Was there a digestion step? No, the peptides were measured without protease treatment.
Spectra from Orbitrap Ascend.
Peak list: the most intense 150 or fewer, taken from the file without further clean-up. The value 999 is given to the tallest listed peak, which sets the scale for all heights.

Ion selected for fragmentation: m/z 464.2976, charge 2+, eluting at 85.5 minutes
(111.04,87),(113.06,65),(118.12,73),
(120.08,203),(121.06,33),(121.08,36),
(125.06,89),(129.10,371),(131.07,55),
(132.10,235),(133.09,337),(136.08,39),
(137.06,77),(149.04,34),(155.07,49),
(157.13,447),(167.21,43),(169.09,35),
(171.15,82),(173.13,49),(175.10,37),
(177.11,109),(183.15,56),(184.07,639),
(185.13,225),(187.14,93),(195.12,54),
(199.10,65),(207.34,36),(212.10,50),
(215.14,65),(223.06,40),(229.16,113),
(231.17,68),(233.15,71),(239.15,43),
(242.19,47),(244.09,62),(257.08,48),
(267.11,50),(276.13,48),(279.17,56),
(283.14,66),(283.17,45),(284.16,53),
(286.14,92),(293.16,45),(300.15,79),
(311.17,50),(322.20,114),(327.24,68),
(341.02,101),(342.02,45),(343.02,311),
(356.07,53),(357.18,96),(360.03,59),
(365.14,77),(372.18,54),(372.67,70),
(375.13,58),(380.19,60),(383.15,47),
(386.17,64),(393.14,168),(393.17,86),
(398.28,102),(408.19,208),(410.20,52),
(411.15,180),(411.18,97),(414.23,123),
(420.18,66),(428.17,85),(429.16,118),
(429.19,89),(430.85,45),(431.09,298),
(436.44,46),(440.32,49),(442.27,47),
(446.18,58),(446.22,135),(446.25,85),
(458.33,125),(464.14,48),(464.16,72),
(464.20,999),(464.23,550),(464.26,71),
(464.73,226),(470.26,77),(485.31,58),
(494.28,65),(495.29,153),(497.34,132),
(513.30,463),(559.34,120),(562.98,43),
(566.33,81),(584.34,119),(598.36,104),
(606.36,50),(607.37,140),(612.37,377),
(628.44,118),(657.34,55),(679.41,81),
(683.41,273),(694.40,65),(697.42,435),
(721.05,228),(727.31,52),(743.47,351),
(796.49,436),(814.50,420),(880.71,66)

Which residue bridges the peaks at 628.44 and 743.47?
The difference is 115.03, which corresponds to aspartate (D), residue mass 115.03.

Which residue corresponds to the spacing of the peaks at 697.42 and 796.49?
Gap of 99.07 observed, consistent with residue mass 99.07 for valine (V).

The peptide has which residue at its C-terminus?
Leucine or isoleucine (L/I)

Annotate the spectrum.
* 132.10 = y1
* 231.17 = y2
* 458.33 = y4
* 628.44 = y6
* 743.47 = y7
* 814.50 = y8
* 185.13 = b2
* 300.15 = b3
* 357.18 = b4
* 470.26 = b5
* 598.36 = b6
* 697.42 = b7
* 796.49 = b8
* 440.32 = y4-H2O
* 679.41 = b7-H2O
* 157.13 = a2
* 442.27 = a5
* 244.09 = int ADG
* 286.14 = int DGL
* 327.24 = int KVV
* 398.28 = int GLKV
* 414.23 = int DGLK

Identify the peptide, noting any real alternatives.
LADGLKVVL
Estimated confidence: confident
Lower-ranked matches: nothing close

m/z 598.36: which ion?
Ion: b6. m/z: 598.36. Corresponds to the first 6 residues (LADGLK), charge 1+.

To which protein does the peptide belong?
CAAX prenyl protease 2 (RCE1, Q9Y256), residues 142 to 150.

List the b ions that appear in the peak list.
b2, b3, b4, b5, b6, b7 and b8.

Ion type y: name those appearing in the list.
y1, y2, y4, y6, y7 and y8.